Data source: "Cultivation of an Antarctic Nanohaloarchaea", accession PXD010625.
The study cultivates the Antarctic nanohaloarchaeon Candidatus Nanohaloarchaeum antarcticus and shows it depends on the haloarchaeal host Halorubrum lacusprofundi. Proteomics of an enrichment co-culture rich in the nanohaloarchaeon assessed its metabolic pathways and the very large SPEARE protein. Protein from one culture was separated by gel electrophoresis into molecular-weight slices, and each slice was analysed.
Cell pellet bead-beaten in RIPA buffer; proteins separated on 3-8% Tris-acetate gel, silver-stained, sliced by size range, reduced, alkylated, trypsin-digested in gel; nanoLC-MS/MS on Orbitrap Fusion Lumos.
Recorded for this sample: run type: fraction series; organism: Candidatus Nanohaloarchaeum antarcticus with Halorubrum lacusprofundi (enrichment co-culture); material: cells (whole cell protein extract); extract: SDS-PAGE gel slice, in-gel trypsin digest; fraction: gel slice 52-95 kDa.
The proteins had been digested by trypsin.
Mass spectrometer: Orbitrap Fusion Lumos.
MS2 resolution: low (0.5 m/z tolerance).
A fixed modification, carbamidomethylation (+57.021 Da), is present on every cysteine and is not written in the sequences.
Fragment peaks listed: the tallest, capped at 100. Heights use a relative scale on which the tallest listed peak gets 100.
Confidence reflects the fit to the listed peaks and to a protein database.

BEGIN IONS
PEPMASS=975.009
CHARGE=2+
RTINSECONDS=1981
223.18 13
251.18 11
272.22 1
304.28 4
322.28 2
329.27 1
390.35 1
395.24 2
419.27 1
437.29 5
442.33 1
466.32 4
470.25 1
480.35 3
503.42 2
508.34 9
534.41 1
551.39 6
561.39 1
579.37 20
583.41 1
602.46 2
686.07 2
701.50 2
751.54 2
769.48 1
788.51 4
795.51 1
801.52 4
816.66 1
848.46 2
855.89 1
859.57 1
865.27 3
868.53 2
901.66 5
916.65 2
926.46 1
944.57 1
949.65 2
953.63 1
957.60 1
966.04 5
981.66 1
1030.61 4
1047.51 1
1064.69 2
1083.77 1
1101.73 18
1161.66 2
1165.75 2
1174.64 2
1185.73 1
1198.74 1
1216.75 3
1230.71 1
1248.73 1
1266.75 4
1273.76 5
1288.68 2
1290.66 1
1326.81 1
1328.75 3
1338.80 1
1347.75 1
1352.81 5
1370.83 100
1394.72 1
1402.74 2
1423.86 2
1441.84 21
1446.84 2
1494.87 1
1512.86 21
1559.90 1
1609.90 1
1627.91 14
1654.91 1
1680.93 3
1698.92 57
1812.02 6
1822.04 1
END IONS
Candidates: {"HIADAAPGDAELSVVLTNR": 0.99}
Elemental formula: C83H137N25O29 | Share of listed intensity explained: 81%
Annotation: 223.18 (a2) | 251.18 (b2) | 304.28 (b3-H2O) | 322.28 (b3) | 437.29 (b4) | 480.35 (a5) | 503.42 (y4) | 508.34 (b5) | 579.37 (b6) | 602.46 (y5) | 686.07 (y13 2+) | 701.50 (y6) | 788.51 (y7) | 848.46 (b9) | 901.66 (y8) | 966.04 (p-H2O 2+) | 1101.73 (y10) | 1161.66 (b12) | 1216.75 (y11) | 1273.76 (y12) | 1347.75 (b14) | 1352.81 (y13-H2O) | 1370.83 (y13) | 1423.86 (y14-H2O) | 1441.84 (y14) | 1446.84 (b15) | 1512.86 (y15) | 1559.90 (b16) | 1627.91 (y16) | 1680.93 (y17-H2O) | 1698.92 (y17) | 1812.02 (y18)